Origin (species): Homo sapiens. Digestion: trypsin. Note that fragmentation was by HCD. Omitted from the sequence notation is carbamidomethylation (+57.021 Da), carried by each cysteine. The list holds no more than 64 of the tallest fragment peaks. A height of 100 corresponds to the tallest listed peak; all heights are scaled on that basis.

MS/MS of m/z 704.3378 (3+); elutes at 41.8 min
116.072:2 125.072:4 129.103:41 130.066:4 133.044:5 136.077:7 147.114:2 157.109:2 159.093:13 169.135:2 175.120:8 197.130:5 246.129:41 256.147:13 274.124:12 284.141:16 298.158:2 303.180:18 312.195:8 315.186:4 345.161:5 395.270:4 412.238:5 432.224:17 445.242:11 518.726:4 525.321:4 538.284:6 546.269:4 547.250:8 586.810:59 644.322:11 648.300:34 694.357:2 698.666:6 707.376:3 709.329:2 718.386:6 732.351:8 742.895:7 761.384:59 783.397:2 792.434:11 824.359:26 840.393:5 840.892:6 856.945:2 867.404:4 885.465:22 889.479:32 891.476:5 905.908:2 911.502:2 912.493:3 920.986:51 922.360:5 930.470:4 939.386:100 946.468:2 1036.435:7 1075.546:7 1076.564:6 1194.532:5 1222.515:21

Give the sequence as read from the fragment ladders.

Precursor record: m/z 704.3378 | charge 3+ | neutral mass 2109.992 Da.

The y series goes from the C-terminus, and its starting value is water plus a proton (19.018):
y1 175.120: +156.102 = R
y2 303.180: +128.060 = Q
y3 432.224: +129.044 = E
y4 547.250: +115.026 = D
y5 648.300: +101.050 = T
y6 761.384: +113.084 = L/I
y7 889.479: +128.095 = K
Last y ion to whole peptide (MH+): 1221.52 = unidentified residues

b-ion series, N-terminus onward, starting at 1.007 (a proton):
b? 546.269: +545.262 = unidentified residues
b? 709.329: +163.060 = Y
b? 824.359: +115.030 = D
b? 939.386: +115.027 = D
b? 1036.435: +97.049 = P
b? 1222.515: +186.080 = W

These steps get as far as (545.262 Da)YDDPWKLTDEQR, leaving the gaps open. L is written for L/I.

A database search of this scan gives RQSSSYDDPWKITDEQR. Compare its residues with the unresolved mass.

RQSSS weighs 545.256, for the gap of 545.262.
Total: 2109.972 Da calculated, 2109.992 Da from the precursor.

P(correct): 99%
Matched peaks: [(136.077, "imm(Y)"), (157.109, "y1-H2O+"), (159.093, "imm(W)"), (175.120, "y1+"), (256.147, "int PW-CO"), (284.141, "int PW"), (303.180, "y2+"), (315.186, "int WK"), (412.238, "int PWK"), (432.224, "y3+"), (445.242, "y7++"), (518.726, "b9++"), (525.321, "int PWKI"), (538.284, "y8++"), (546.269, "b5+"), (547.250, "y4+"), (586.810, "y9++"), (644.322, "y10++"), (648.300, "y5+"), (698.666, "parent-NH3+++"), (709.329, "b6+"), (732.351, "b12++"), (761.384, "y6+"), (824.359, "b7+"), (840.393, "b14++"), (840.892, "b14++ isotope"), (889.479, "y7+"), (922.360, "b8-NH3+"), (939.386, "b8+"), (1036.435, "b9+"), (1194.532, "a10+"), (1222.515, "b10+")]